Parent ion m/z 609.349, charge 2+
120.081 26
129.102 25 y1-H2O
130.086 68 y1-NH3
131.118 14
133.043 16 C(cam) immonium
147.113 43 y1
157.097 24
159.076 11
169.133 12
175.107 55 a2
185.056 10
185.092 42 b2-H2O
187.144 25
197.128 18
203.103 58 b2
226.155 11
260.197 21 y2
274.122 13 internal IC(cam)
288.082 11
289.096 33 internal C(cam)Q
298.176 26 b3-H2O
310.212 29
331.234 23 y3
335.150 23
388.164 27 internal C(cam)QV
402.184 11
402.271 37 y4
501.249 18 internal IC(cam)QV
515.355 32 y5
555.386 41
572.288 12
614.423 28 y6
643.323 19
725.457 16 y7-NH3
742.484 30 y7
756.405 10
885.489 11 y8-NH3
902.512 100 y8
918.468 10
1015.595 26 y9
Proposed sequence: TTIC(cam)QVLAALK, probability 99%
PTMs: carbamidomethylation on C4; Formula: C53H96N14O16S; Explained intensity: 70%; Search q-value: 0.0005

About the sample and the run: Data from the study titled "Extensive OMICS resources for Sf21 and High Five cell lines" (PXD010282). Organisms in this study: Spodoptera frugiperda and Trichoplusia ni. Sample details: strain: Sf21; material: cells; extract: tryptic peptides, high pH reversed-phase prefractionated; method: MaxQuant Andromeda peak list, HCD FTMS. Proteolytic enzyme: trypsin. Processing: isotope clusters collapsed and converted to charge 1; other peaks left as measured.